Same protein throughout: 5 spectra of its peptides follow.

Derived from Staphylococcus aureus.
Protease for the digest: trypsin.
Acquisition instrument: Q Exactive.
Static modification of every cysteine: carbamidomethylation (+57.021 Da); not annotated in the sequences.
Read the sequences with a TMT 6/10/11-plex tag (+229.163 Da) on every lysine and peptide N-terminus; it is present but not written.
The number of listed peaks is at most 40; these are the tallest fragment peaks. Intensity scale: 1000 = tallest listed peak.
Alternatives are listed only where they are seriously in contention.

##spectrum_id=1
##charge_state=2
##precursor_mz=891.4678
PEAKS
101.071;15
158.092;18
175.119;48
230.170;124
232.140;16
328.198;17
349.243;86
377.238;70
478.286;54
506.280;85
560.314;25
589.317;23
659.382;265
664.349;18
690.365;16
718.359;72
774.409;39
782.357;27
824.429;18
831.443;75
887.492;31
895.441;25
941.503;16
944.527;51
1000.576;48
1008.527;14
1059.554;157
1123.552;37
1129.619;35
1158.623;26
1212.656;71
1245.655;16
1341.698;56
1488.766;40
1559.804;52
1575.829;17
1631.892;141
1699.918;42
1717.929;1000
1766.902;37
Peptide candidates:
1. FEM(+15.99)ELIDVSQLGR, 0.99
Peak assignments: 659.382 -> y6, 1059.554 -> b7-CH4SO, 230.170 -> tag ion, 349.243 -> a1, 506.280 -> b2, 831.443 -> b5-CH4SO, 718.359 -> b4-CH4SO, 1212.656 -> y11-CH4SO, 377.238 -> b1, 1341.698 -> y12-CH4SO, 478.286 -> a2, 944.527 -> b6-CH4SO, 1000.576 -> y9, 175.119 -> y1, 774.409 -> y7, 1123.552 -> b7, 1129.619 -> y10, 887.492 -> y8, 782.357 -> b4, 1158.623 -> b8-CH4SO, 895.441 -> b5, 560.314 -> y5, 589.317 -> b3-CH4SO, 158.092 -> y1-NH3, 328.198 -> y3-NH3, 1245.655 -> b9-CH4SO, 232.140 -> y2, 101.071 -> immonium Q, 1008.527 -> b6

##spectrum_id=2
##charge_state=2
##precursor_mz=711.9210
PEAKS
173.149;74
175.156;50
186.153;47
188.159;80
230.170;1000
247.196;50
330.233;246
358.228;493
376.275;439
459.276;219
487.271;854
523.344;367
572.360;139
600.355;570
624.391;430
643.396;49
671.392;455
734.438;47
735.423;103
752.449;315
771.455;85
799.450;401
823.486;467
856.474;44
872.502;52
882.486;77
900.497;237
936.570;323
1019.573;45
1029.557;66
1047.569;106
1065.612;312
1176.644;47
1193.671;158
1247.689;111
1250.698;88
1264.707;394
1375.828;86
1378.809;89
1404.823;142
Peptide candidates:
1. QELAQTFK, 0.99
Peak assignments: 230.170 -> tag ion, 487.271 -> b2, 600.355 -> b3, 358.228 -> b1, 823.486 -> y5, 671.392 -> b4, 376.275 -> y1, 624.391 -> y3, 799.450 -> b5, 523.344 -> y2, 936.570 -> y6, 752.449 -> y4, 1065.612 -> y7, 330.233 -> a1, 900.497 -> b6, 459.276 -> a2, 572.360 -> a3, 1047.569 -> b7, 735.423 -> y4-NH3, 771.455 -> a5, 882.486 -> b6-H2O, 1029.557 -> b7-H2O, 872.502 -> a6, 643.396 -> a4, 734.438 -> y4-H2O, 1019.573 -> a7

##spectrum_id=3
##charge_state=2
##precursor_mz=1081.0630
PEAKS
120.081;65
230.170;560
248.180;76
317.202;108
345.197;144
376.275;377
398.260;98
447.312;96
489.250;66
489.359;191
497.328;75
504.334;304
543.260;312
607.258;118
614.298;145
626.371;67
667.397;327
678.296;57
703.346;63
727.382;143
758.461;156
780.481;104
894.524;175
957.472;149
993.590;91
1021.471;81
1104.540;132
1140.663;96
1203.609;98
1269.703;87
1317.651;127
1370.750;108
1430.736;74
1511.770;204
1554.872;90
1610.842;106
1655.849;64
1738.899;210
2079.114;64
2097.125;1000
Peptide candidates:
1. DM(+15.99)DALTEFVNIYGAK, 0.99
Peak assignments: 230.170 -> tag ion, 376.275 -> y1, 667.397 -> y4, 543.260 -> b3-CH4SO, 504.334 -> y3, 894.524 -> y6, 957.472 -> b7-CH4SO, 614.298 -> b4-CH4SO, 345.197 -> b1, 727.382 -> b5-CH4SO, 1104.540 -> b8-CH4SO, 1317.651 -> b10-CH4SO, 607.258 -> b3, 317.202 -> a1, 1370.750 -> y10, 780.481 -> y5, 1203.609 -> b9-CH4SO, 447.312 -> y2, 1140.663 -> y8, 993.590 -> y7, 1554.872 -> y12, 1269.703 -> y9, 1021.471 -> b7, 1430.736 -> b11-CH4SO, 120.081 -> immonium F, 678.296 -> b4

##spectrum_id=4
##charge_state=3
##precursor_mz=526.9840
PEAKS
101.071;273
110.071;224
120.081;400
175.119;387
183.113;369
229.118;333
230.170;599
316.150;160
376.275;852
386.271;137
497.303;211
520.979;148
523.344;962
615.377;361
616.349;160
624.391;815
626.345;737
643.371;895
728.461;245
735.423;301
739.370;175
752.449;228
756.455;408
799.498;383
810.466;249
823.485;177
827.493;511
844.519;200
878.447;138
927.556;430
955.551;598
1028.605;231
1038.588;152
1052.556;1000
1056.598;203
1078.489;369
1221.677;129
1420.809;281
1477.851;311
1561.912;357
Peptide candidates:
1. RQELAQTFK, 0.99
Peak assignments: 523.344 -> y2, 643.371 -> b3, 376.275 -> y1, 624.391 -> y3, 626.345 -> b3-NH3, 230.170 -> tag ion, 955.551 -> b6, 827.493 -> b5, 927.556 -> a6, 756.455 -> b4, 120.081 -> immonium F, 799.498 -> a5, 615.377 -> a3, 735.423 -> y4-NH3, 101.071 -> immonium Q, 810.466 -> b5-NH3, 728.461 -> a4, 1028.605 -> a7, 752.449 -> y4, 497.303 -> b2-NH3, 1056.598 -> b7, 823.485 -> y5, 1038.588 -> b7-H2O, 520.979 -> prec-H2O(3+), 386.271 -> b1

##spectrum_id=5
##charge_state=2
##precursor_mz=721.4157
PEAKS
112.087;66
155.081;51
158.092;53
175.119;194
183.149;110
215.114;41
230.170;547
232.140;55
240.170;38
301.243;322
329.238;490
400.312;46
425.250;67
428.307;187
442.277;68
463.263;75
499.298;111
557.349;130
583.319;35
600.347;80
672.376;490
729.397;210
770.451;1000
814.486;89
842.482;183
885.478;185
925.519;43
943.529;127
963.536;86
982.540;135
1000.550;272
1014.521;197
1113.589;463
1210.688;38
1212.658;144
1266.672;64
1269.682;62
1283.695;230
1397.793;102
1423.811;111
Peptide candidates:
1. VVEDGLTGPIGR, 0.99
Peak assignments: 770.451 -> y8, 230.170 -> tag ion, 672.376 -> b4, 329.238 -> b1, 1113.589 -> y11, 301.243 -> a1, 1000.550 -> b8, 729.397 -> b5, 1014.521 -> y10, 175.119 -> y1, 428.307 -> b2, 885.478 -> y9, 842.482 -> b6, 982.540 -> b8-H2O, 557.349 -> b3, 943.529 -> b7, 499.298 -> y5, 814.486 -> a6, 600.347 -> y6, 442.277 -> y4, 425.250 -> y4-NH3, 112.087 -> immonium R-NH3, 232.140 -> y2, 158.092 -> y1-NH3, 155.081 -> internal GP, 400.312 -> a2, 925.519 -> b7-H2O, 215.114 -> y2-NH3, 1210.688 -> b10, 583.319 -> y6-NH3

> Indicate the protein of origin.
Aspartate--tRNA ligase (aspS, P67014).

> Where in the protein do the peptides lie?
RQELAQTFK (137-145), QELAQTFK (138-145), FEMELIDVSQLGR (295-307), DMDALTEFVNIYGAK (340-354), VVEDGLTGPIGR (361-372).

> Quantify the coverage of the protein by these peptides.
Residue count: 49 covered of 588 total (8%).